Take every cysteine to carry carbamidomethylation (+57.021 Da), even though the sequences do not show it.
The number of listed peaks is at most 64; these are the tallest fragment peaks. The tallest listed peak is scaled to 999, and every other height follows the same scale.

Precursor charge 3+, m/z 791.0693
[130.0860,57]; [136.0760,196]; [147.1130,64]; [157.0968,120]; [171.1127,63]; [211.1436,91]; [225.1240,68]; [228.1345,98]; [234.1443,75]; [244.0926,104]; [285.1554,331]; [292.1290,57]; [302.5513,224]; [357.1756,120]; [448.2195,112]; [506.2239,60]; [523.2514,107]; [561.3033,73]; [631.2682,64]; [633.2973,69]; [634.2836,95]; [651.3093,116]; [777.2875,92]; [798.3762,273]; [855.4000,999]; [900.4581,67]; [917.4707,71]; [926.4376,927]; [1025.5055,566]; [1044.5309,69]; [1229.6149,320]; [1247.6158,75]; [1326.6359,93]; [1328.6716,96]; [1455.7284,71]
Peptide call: GVQYLNEIKDSVVAGFQW(diox)ASK, 90%
Modified residues: dioxidation on W18 | Theoretical neutral mass: 2370.1856 Da | Matched intensity: 86% | Backbone bonds with an ion: 15 of 20 | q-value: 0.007 | Taxon: Cajanus cajan | Precursor neutral mass: 2370.186 Da | Order not shown by the fragments: G1-V2, N6-I8, D10-S11, W18-A19
Annotation: {"130.0860": "y1-NH3+", "136.0760": "immonium Y", "147.1130": "y1+", "157.0968": "b2+", "171.1127": "VA internal", "228.1345": "VQ internal", "234.1443": "y2+", "244.0926": "NE internal", "285.1554": "b3+", "292.1290": "QY internal", "357.1756": "LNE internal", "448.2195": "b4+", "506.2239": "y4-NH3+", "523.2514": "y4+", "561.3033": "b5+", "633.2973": "y5-H2O+", "634.2836": "y5-NH3+", "651.3093": "y5+", "798.3762": "y6+", "855.4000": "y7+", "917.4707": "b8+", "926.4376": "y8+", "1025.5055": "y9+", "1229.6149": "b11-H2O+", "1247.6158": "b11+", "1326.6359": "y12+"}

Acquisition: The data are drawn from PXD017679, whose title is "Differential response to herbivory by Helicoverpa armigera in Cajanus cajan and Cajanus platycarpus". Sample species: Cajanus cajan. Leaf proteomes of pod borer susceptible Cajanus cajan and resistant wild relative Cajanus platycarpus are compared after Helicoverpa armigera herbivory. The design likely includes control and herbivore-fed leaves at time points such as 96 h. Experimental condition: material: leaf. Protease used: trypsin. Instrument: Q Exactive HF.